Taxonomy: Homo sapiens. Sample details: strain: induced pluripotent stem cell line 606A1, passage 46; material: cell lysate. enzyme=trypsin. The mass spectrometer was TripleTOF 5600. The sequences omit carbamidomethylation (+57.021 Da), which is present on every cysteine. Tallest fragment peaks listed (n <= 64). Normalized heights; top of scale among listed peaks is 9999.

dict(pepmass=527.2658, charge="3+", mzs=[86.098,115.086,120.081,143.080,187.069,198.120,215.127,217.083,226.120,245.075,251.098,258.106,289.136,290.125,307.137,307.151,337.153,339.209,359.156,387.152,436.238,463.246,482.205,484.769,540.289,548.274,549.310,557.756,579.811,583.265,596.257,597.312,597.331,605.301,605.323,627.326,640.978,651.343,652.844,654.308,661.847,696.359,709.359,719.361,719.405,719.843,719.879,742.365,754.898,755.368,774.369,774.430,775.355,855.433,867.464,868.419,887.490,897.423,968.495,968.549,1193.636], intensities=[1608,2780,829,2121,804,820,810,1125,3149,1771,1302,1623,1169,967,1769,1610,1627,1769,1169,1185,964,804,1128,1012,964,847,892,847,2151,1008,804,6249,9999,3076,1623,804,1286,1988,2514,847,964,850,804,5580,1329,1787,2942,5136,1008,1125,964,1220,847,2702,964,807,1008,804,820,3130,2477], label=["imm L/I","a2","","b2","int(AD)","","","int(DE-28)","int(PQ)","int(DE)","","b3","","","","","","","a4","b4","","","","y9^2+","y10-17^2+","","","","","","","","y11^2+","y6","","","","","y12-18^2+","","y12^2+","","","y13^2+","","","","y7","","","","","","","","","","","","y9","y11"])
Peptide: AADEPQLLHGAGICK
Reliability: probable, 90%
Theoretical neutral mass: 1578.7824 Da | Matched intensity: 49% | Backbone bonds with an ion: 6 of 14 | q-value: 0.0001 | From protein: Protein lin-28 homolog A (LIN28A, Q9H9Z2) | Organism: Homo sapiens | Neutral mass: 1578.776 Da | Order taken from the database: P5-Q6, G10-K15